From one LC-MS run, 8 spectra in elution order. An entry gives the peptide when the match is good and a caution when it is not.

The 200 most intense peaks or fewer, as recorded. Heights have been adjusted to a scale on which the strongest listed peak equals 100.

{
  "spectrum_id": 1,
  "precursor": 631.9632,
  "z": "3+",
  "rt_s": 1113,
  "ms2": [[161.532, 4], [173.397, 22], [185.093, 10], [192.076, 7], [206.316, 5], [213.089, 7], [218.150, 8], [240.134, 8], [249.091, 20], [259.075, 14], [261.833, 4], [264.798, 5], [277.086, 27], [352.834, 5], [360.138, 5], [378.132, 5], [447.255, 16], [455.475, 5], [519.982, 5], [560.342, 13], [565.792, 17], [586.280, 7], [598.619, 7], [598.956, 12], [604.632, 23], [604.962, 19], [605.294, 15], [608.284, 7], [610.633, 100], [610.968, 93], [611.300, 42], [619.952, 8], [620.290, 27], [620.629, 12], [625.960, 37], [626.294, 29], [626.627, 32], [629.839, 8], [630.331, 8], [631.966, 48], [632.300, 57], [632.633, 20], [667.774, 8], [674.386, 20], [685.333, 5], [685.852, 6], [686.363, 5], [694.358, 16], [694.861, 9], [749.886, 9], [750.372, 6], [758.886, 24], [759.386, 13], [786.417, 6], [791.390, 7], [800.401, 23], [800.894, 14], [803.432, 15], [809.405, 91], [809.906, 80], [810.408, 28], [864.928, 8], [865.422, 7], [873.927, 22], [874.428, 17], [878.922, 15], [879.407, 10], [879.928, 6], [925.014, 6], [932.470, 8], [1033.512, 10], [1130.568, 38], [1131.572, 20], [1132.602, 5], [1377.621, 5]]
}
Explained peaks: 213.09 (b2-64), 218.15 (y2), 249.09 (a2), 259.08 (b2-18), 277.09 (b2), 378.13 (b3), 447.26 (y4), 560.34 (y5), 565.79 (y10(2+)), 610.63 (precursor-64(3+)), 610.97 (precursor-64(3+) 13C), 611.30 (precursor-64(3+) 13C2), 625.96 (precursor-18(3+)), 626.29 (precursor-18(3+) 13C), 626.63 (precursor-18(3+) 13C2), 629.84 (y11(2+)), 631.97 (precursor(3+)), 632.30 (precursor(3+) 13C), 632.63 (precursor(3+) 13C2), 667.77 (b11(2+)), 674.39 (y6), 685.85 (y12-17(2+)), 694.36 (y12(2+)), 694.86 (y12(2+) 13C), 749.89 (y13-18(2+)), 750.37 (y13-17(2+)), 758.89 (y13(2+)), 759.39 (y13(2+) 13C), 800.40 (y14-18(2+)), 803.43 (y7), 809.41 (y14(2+)), 809.91 (y14(2+) 13C), 810.41 (y14(2+) 13C2), 864.93 (y15-18(2+)), 873.93 (y15(2+)), 874.43 (y15(2+) 13C), 932.47 (y8), 1033.51 (y9), 1130.57 (y10), 1131.57 (y10 13C)
Candidate sequences:
1. M(ox)ETEEKPTEENLTQAK (prob. 0.99)
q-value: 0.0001; Protein: ATP synthase subunit beta (atpD1, A0A0D8FYN2); Protein's organism: Ferrimicrobium acidiphilum

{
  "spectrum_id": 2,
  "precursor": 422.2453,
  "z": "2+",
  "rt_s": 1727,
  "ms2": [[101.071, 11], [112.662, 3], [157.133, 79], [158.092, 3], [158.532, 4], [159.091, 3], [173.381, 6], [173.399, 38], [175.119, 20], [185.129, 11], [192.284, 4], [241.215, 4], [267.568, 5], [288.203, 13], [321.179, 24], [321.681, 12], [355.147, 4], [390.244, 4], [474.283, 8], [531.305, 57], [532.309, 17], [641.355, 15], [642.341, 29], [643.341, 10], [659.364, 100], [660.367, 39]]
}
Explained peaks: 157.13 (a2), 158.09 (y1-17), 175.12 (y1), 185.13 (b2), 642.34 (y5-17), 643.34 (y5-17 13C), 659.36 (y5), 660.37 (y5 13C)
Candidate sequences:
1. IAAYLHR (prob. 0.50)

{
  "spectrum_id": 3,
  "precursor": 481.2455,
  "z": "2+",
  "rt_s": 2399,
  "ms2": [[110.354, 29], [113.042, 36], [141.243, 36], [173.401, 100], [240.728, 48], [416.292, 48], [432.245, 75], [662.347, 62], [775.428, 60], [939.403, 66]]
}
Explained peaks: 432.25 (y4), 662.35 (y6), 775.43 (y7)
Candidate sequences:
1. GELETPSTK (prob. 0.90)
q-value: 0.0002; Protein: Large ribosomal subunit protein uL4 (rplD, A0A0D8FWT1); Protein's organism: Ferrimicrobium acidiphilum

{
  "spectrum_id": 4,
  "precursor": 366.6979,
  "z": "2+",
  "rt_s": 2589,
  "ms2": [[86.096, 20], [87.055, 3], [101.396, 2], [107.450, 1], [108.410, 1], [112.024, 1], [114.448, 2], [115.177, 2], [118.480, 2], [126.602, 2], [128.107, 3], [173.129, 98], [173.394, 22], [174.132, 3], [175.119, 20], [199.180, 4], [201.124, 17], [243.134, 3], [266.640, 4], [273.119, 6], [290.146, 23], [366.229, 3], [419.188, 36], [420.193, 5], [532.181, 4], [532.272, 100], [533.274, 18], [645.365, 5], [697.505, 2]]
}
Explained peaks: nothing assigned
Candidate sequences: unidentified

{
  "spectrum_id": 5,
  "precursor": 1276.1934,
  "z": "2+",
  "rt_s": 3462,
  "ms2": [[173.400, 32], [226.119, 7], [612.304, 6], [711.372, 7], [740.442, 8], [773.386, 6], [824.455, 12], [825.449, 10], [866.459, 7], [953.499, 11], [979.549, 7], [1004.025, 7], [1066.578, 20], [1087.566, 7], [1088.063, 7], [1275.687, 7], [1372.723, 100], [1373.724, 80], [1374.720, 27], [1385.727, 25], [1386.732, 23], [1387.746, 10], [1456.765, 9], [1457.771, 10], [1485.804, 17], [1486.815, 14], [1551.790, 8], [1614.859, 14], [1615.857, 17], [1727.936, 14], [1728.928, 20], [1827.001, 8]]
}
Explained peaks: 226.12 (internal-PQ), 740.44 (y6), 824.46 (b8), 1066.58 (b10), 1372.72 (y12), 1373.72 (y12 13C), 1374.72 (y12 13C2), 1485.80 (y13), 1486.82 (y13 13C), 1614.86 (y14), 1615.86 (y14 13C), 1727.94 (y15), 1728.93 (y15 13C), 1827.00 (y16)
Candidate sequences:
1. ISPQVAEVLEIPVGSYEPNQLIR (prob. 0.90)
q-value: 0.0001; Protein: NAD-specific glutamate dehydrogenase (gdhB, A0A0D8FYP6); Protein's organism: Ferrimicrobium acidiphilum

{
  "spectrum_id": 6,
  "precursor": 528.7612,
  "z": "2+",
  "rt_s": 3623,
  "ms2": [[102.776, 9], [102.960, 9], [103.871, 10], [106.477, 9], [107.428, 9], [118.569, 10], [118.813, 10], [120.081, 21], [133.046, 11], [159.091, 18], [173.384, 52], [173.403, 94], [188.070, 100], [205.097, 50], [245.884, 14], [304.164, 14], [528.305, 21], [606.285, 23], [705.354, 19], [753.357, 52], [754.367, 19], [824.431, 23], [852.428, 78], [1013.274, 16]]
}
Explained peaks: 120.08 (imm. F), 159.09 (imm. W), 205.10 (y1), 304.16 (y2), 606.29 (b6), 753.36 (b7), 754.37 (b7 13C), 824.43 (a8), 852.43 (b8)
Candidate sequences:
1. KSGEGFFVW (prob. 0.90)
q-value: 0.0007; Protein: 3-hydroxybutyryl-CoA dehydrogenase (fadB23, A0A0D8FX34); Protein's organism: Ferrimicrobium acidiphilum

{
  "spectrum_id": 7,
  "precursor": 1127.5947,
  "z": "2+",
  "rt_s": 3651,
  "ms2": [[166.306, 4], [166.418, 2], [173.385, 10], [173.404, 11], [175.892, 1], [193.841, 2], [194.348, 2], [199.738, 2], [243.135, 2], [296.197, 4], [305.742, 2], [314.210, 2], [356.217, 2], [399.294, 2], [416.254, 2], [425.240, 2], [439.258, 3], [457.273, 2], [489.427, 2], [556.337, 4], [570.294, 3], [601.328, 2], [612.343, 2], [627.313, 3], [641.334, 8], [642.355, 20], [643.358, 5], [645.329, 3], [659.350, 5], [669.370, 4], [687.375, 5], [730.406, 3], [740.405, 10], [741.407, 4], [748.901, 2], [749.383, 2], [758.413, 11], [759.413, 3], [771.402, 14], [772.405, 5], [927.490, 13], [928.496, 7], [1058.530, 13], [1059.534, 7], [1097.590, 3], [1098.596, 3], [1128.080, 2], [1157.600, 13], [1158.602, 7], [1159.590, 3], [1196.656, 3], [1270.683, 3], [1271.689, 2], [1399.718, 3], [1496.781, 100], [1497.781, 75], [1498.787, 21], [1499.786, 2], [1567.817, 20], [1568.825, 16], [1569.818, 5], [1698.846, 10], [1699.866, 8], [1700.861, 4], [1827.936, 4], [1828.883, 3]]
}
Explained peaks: 243.14 (internal-LE), 296.20 (b3-18), 314.21 (b3), 356.22 (internal-ILE), 439.26 (internal-PEIV), 556.34 (b5), 570.29 (y10-18(2+)), 627.31 (internal-PEIVMG), 642.36 (y5), 643.36 (y5 13C), 669.37 (b6-18), 687.38 (b6), 740.41 (b7-18), 741.41 (b7-18 13C), 748.90 (y13(2+)), 758.41 (b7), 759.41 (b7 13C), 771.40 (y6), 772.41 (y6 13C), 927.49 (y8), 928.50 (y8 13C), 1058.53 (y9), 1059.53 (y9 13C), 1097.59 (b10), 1098.60 (b10 13C), 1157.60 (y10), 1158.60 (y10 13C), 1196.66 (b11), 1270.68 (y11), 1271.69 (y11 13C), 1399.72 (y12), 1496.78 (y13), 1497.78 (y13 13C), 1498.79 (y13 13C2), 1499.79 (y13 13C3), 1567.82 (y14), 1568.83 (y14 13C), 1569.82 (y14 13C2), 1698.85 (y15)
Candidate sequences:
1. VTILEMAPEIVMGVEPEIQR (prob. 0.99)
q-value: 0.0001; Protein: Dihydrolipoyl dehydrogenase (pdhD1, A0A0D8FUU0); Protein's organism: Ferrimicrobium acidiphilum

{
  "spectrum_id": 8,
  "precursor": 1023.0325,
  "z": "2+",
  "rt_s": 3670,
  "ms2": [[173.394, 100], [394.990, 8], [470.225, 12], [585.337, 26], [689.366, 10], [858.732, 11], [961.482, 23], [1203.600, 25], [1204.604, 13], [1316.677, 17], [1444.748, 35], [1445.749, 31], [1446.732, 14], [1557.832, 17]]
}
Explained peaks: 470.23 (b5-18), 585.34 (y5), 961.48 (y9), 1203.60 (y11), 1204.60 (y11 13C), 1316.68 (y12), 1444.75 (y14), 1445.75 (y14 13C), 1557.83 (y15)
Candidate sequences:
1. SASELLGAIELFGGDPELAR (prob. 0.90)
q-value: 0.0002; Protein: Glycogen synthase (FEAC_27250, A0A0D8FQW7); Protein's organism: Ferrimicrobium acidiphilum

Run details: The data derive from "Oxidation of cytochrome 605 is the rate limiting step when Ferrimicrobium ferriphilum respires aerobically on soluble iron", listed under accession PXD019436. Derived from Ferrimicrobium acidiphilum DSM 19497. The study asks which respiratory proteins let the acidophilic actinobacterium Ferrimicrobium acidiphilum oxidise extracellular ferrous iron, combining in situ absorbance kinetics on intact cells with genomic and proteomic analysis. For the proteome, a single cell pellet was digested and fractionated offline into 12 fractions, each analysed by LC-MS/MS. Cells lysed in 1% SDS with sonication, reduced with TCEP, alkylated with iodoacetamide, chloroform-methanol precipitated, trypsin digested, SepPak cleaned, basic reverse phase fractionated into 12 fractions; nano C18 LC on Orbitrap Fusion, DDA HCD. Digestion enzyme: trypsin. The mass spectrometer used was Orbitrap Fusion, with HCD as the fragmentation method.